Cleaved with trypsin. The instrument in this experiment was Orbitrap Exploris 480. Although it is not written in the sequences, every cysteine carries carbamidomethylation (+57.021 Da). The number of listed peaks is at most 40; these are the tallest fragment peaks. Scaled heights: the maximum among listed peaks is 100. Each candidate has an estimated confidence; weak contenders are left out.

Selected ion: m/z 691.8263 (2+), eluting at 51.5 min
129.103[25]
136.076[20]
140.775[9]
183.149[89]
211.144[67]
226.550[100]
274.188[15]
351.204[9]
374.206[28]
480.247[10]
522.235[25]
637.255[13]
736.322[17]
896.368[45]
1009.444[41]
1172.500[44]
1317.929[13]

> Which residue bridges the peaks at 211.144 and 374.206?
With a residue mass of 163.063, tyrosine (Y) matches the gap of 163.062.

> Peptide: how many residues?
Number of residues: 12.

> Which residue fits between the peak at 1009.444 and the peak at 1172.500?
Taking the difference yields 163.056, in agreement with tyrosine (Y), residue mass 163.063.

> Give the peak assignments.
522.235 y5 | 637.255 y6 +D | 736.322 y7 +V | 896.368 y8 +C | 1009.444 y9 +L | 1172.500 y10 +Y | 211.144 b2 +PL | 374.206 b3 +Y | 129.103 y1-H2O | 183.149 a2 | 136.076 immonium Y

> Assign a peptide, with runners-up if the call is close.
PLYLCVDCGGTK (very strong)